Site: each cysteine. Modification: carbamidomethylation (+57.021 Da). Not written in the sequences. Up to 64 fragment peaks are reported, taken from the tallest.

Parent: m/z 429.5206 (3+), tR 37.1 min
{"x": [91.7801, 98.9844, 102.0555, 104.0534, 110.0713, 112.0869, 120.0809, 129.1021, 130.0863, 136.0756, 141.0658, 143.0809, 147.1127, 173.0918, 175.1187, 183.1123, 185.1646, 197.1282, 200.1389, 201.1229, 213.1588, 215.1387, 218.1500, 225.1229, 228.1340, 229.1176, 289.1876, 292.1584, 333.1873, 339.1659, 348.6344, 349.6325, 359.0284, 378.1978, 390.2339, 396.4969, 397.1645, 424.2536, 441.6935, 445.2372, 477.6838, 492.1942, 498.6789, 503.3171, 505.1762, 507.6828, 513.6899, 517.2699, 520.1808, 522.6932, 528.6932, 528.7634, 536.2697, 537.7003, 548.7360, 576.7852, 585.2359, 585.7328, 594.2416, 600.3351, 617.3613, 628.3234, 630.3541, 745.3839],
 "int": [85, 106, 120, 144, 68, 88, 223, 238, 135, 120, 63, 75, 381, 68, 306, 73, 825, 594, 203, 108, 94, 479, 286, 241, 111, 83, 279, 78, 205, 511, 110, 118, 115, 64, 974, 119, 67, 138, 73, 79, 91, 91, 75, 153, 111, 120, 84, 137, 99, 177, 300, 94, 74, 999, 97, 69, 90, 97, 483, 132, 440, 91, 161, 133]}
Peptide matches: none found
Neutral mass: 1285.540 Da

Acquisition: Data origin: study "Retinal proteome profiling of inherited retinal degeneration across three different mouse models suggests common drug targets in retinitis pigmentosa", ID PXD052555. The sample derives from Mus musculus. Conditions of this sample: material: retina; genotype: wild type; health: healthy; time: postnatal day 38; setting: dark rearing to postnatal day 28, then cyclic light rearing for 9 days; sex: male. Digestion of the proteins employed trypsin. These are HCD spectra acquired on Q Exactive.